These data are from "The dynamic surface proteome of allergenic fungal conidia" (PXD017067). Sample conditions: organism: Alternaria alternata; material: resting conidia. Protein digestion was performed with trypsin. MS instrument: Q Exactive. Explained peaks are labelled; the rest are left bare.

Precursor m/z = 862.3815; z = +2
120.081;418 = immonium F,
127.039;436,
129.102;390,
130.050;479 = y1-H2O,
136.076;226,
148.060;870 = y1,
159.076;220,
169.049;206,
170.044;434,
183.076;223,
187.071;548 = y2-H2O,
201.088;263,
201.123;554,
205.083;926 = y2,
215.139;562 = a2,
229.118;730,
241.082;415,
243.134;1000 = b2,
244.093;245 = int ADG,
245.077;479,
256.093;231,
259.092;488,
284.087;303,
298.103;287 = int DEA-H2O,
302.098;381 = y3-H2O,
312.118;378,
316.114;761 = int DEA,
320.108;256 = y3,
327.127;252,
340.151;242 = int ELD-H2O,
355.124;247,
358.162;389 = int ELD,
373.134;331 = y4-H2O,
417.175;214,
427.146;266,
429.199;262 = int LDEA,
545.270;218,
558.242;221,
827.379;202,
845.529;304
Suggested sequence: LELDEAFTGVEEADGE (prob. 80%); alternatively another sequence or form (prob. 20%)
Neutral mass: 1722.748 Da